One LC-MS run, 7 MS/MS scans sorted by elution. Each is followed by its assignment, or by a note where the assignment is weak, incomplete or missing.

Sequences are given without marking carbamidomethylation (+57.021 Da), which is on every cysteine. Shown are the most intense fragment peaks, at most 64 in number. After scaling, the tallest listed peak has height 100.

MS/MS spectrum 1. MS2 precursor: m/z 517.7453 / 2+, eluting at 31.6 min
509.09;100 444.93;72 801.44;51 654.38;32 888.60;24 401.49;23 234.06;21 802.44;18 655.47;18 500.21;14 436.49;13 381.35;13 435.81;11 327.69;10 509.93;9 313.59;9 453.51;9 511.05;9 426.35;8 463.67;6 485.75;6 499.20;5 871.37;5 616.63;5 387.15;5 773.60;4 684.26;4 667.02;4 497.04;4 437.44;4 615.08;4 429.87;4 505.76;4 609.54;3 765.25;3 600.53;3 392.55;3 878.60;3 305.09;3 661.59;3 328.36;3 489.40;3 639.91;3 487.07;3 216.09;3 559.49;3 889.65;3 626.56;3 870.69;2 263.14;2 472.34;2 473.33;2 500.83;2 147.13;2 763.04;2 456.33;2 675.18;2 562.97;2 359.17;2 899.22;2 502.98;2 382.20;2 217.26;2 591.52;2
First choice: RLSCHFSQ
Confidence in the match: very likely, 95%
Theoretical neutral mass: 1033.4763 Da
Share of listed intensity explained: 69%
Termini: one end was not made by the enzyme
Ions assigned: y1 = 147.13, y2-H2O = 216.09, y2 = 234.06, b5++ = 327.69, y3 = 381.35, y3 iso1 = 382.20, b6++ = 401.49, b7++ = 444.93, b4-NH3 or y4-H2O = 500.21, prec-H2O++ = 509.09, b5 = 654.38, b5 iso1 = 655.47, y6 = 765.25, b6 = 801.44, b6 iso1 = 802.44, b7-NH3 = 871.37, b7 = 888.60, b7 iso1 = 889.65

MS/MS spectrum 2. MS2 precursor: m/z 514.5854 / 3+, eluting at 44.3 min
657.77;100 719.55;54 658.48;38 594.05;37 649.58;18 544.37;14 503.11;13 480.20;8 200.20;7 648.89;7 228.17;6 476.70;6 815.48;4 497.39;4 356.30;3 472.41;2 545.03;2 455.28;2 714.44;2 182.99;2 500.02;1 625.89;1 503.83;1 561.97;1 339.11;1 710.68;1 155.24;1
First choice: NLQVASFTYSHM[+15.9949]K
Confidence in the match: very likely, 85%
Theoretical neutral mass: 1540.7344 Da
Share of listed intensity explained: 54%
Termini: one end was not made by the enzyme
Ions assigned: a2 = 200.20, b2 = 228.17, b3 = 356.30, y12+++ = 476.70, y9++ = 544.37, y10++ = 594.05, y11-H2O++ = 648.89, y11++ = 657.77

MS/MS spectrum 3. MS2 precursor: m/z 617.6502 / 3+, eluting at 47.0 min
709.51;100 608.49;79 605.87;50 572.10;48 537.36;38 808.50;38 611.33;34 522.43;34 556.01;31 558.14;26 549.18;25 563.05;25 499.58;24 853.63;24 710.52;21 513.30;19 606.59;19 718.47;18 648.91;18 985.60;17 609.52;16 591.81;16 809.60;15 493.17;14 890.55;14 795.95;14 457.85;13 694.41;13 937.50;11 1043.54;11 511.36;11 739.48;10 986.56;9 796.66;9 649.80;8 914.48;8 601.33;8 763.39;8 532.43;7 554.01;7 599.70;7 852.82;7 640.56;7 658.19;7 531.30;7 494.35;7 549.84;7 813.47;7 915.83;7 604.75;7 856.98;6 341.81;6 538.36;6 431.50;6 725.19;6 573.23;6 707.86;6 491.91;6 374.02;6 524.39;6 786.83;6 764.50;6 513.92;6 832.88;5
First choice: ADHKIEGYQ[+0.9840]VTAYLNK
Confidence in the match: near certain, 98%
Theoretical neutral mass: 1849.9210 Da
Share of listed intensity explained: 53%
Ions assigned: b8++ = 457.85, b9-H2O++ = 513.30, b9++ = 522.43, y4 = 537.36, y4 iso1 = 538.36, y14+++ = 556.01, b10++ = 572.10, y5 = 608.49, y5 iso1 = 609.52, b12-H2O++ = 648.91, b12++ = 658.19, b6 = 694.41, y6 = 709.51, y6 iso1 = 710.52, b13++ = 739.48, b14++ = 795.95, y7 = 808.50, y7 iso1 = 809.60, y15++ = 890.55, b8 = 914.48, y8 = 937.50, b9 = 1043.54

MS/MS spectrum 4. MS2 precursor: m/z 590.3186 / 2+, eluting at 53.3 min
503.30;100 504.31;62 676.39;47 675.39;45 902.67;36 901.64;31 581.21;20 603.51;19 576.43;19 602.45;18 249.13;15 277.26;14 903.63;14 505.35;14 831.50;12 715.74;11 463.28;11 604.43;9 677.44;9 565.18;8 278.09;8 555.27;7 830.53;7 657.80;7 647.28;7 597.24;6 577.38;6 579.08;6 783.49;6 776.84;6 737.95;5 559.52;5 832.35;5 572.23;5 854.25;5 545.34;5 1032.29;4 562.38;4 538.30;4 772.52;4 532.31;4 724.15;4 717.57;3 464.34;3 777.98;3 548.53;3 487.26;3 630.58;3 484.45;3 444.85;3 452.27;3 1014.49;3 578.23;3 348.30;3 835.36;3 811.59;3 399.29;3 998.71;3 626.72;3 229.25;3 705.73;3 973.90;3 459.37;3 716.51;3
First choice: VLISAVAENTY
Confidence in the match: long shot, 20%
Lower-ranked matches: VIISAVAENTY (long shot, 20%)
Ions assigned (first sequence): b5 = 484.45, b6-H2O = 565.18, prec-H2O++ = 581.21, y5 = 597.24, b8 = 783.49, y8 = 854.25, b10 = 998.71

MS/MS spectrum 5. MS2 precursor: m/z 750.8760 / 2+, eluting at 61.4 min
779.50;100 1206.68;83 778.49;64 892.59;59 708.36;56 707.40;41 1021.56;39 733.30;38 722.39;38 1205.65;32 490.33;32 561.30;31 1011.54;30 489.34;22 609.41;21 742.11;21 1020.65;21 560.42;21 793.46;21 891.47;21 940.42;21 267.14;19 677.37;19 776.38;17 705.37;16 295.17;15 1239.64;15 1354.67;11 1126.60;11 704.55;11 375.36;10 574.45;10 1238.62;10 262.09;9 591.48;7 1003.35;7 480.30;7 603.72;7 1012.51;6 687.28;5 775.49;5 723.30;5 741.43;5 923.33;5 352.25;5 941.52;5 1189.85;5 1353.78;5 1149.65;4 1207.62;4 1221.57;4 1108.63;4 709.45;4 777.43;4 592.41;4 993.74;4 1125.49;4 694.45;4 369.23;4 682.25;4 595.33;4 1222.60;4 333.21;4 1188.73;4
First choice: FFGQEIAFAN[+0.9840]IDK
Confidence in the match: near certain, 98%
Theoretical neutral mass: 1499.7296 Da
Share of listed intensity explained: 68%
Ions assigned: y2 = 262.09, a2 = 267.14, b2 = 295.17, b3 = 352.25, y3 = 375.36, b4 = 480.30, y4 = 490.33, y5 = 561.30, b5 = 609.41, y12++ = 677.37, a6 = 694.45, b6-NH3 = 705.37, y6 = 708.36, y6 iso1 = 709.45, b6 = 722.39, b6 iso1 = 723.30, prec-H2O++ = 742.11, b7-H2O = 775.49, b7-NH3 = 776.38, b7-NH3 iso1 = 777.43, y7 = 779.50, b7 = 793.46, y8 = 892.59, b8 = 940.42, b8 iso1 = 941.52, b9 = 1011.54, b9 iso1 = 1012.51, y9 = 1021.56, b10-H2O = 1108.63, b10 = 1126.60, y10 = 1149.65, y11-H2O = 1188.73, y11 = 1206.68, y11 iso1 = 1207.62, b11-H2O = 1221.57, b11 = 1239.64, y12 = 1353.78, b12 = 1354.67

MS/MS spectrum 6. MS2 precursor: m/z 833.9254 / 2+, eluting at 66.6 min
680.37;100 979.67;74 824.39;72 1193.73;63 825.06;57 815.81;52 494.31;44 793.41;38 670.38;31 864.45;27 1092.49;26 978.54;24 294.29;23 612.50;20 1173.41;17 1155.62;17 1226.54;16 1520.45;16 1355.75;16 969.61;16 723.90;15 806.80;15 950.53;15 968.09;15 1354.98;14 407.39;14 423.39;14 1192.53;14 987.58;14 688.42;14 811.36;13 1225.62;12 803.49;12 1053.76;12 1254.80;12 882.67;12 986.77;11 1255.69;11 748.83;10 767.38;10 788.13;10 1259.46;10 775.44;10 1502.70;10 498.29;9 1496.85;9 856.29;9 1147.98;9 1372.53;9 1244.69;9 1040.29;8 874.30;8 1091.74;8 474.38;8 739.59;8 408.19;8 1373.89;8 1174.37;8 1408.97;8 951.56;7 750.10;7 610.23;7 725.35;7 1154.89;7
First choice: VASSETIN[+0.9840]AIWAEFK
Confidence in the match: near certain, 99%
Theoretical neutral mass: 1665.8250 Da
Share of listed intensity explained: 58%
Ions assigned: y2 = 294.29, y3 = 423.39, b5 = 474.38, y4 = 494.31, b7-H2O = 670.38, y5 = 680.37, b7 = 688.42, y13++ = 748.83, y6 = 793.41, b8 = 803.49, prec-H2O++ = 825.06, b9-H2O = 856.29, y7 = 864.45, b9 = 874.30, b10-H2O = 969.61, y8 = 979.67, b10 = 987.58, y9 = 1092.49, b11-H2O = 1155.62, b11 = 1173.41, b11 iso1 = 1174.37, y10 = 1193.73, b12-H2O = 1226.54, b12 = 1244.69, b13-H2O = 1355.75, b13 = 1373.89, y13 = 1496.85, b14-H2O = 1502.70

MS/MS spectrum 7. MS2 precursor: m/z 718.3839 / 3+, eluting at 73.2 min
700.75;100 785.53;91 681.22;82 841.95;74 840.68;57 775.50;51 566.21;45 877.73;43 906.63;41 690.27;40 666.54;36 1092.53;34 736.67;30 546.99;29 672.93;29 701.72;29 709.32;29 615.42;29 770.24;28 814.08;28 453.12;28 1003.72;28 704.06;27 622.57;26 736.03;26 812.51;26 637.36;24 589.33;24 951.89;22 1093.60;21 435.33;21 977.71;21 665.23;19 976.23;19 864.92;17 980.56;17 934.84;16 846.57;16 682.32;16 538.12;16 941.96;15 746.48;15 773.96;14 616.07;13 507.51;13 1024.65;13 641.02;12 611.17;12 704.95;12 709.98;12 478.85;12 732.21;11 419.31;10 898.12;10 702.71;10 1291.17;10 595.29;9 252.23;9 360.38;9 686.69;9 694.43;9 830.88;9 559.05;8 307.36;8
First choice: EAAQALVAAVHM[+15.9949]VAADLETVK
Confidence in the match: near certain, 99%
Theoretical neutral mass: 2152.1198 Da
Share of listed intensity explained: 43%
Termini: one end was not made by the enzyme
Ions assigned: b5-H2O = 453.12, y10++ = 546.99, b6-H2O = 566.21, y5 = 589.33, y11++ = 615.42, y12++ or b7-H2O = 665.23, b14++ = 690.27, y13++ = 700.75, y14++ = 736.03, b16-H2O++ = 773.96, y7 = 775.50, y15++ = 785.53, y16++ = 841.95, y8 = 846.57, y17++ = 877.73, y18++ = 941.96, y10 = 1092.53, y10 iso1 = 1093.60

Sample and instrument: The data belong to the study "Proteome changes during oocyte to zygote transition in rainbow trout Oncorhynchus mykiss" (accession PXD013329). Species: Oncorhynchus mykiss. The sample: material: egg; extract: 1% SDS lysate, in-gel trypsin digest. The proteins underwent trypsin digestion. These are CID spectra acquired on LTQ Orbitrap Elite. Low-resolution MS/MS; allow 0.5 m/z on fragment masses.